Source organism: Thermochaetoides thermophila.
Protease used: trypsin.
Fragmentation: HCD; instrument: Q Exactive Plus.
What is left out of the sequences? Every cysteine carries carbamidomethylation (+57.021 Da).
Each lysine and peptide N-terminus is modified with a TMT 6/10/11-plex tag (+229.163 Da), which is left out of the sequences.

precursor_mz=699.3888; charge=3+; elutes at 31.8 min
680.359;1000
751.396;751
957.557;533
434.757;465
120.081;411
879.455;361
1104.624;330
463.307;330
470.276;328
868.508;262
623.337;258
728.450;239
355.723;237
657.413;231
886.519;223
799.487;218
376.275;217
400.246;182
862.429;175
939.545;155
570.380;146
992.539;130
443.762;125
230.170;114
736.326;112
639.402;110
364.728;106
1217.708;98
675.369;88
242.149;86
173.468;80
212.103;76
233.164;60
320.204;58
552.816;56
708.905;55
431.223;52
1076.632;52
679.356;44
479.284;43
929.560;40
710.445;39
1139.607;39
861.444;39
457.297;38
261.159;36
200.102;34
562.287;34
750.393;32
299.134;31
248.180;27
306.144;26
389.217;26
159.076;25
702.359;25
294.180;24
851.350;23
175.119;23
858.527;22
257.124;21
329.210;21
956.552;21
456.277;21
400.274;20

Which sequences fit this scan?
GLGLSAASAFLQAGCSK 99%

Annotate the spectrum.
y1 +K at 376.275, y2 +S at 463.307, y3 +C at 623.337, y4 +G at 680.359, y5 +A at 751.396, y6 +Q at 879.455, y7 +L at 992.539, y8 +F at 1139.607, b2 +GL at 400.274, b3 +G at 457.297, b4 +L at 570.380, b5 +S at 657.413, b6 +A at 728.450, b7 +A at 799.487, b8 +S at 886.519, b9 +A at 957.557, b10 +F at 1104.624, b11 +L at 1217.708, y6-H2O at 861.444, y6-NH3 at 862.429, y6-H2O^2+ at 431.223, b5-H2O at 639.402, b6-H2O at 710.445, b8-H2O at 868.508, b9-H2O at 939.545, a8 at 858.527, a9 at 929.560, a10 at 1076.632, int SA at 159.076, int QA at 200.102, int FL-CO at 233.164, int LQ at 242.149, int QAG at 257.124, int FL at 261.159, int SAF at 306.144, int FLQ at 389.217, imm. F at 120.081, tag ion at 230.170
Looks chimeric with: QGM[+15.9949]LPLTFIDPADYDR, charge 3, m/z 699.69; its peaks: y1 at 175.119, b3 at 562.287, b4 at 675.369, y6 at 736.326, y7 at 851.350